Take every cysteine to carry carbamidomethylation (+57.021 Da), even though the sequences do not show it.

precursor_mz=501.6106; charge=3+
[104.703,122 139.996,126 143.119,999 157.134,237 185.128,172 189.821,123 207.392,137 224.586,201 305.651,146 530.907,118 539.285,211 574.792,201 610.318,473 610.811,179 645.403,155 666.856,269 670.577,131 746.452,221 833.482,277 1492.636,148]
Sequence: GILAADESTATIGKR [high]
Modifications: none
Formula: C63H111N19O23
Monoisotopic mass: 1501.8100 Da
Mass error: -0.0 ppm
Cleavages seen: 7 of 14
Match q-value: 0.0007
Measured neutral mass: 1501.810 Da
Fragment assignments:
* 143.12 = a2
* 157.13 = int LA-CO
* 185.13 = int LA
* 539.29 = y10(2+)
* 574.79 = y11(2+)
* 610.32 = y12(2+)
* 645.40 = y6
* 666.86 = y13(2+)
* 746.45 = y7
* 833.48 = y8

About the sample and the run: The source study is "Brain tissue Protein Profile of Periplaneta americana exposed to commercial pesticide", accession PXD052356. Taxonomy: Periplaneta americana. Sample conditions: material: brain tissue; treatment: commercial pesticide (Laxman Rekha). Protease: trypsin. Note that the data were acquired on Q Exactive with HCD fragmentation.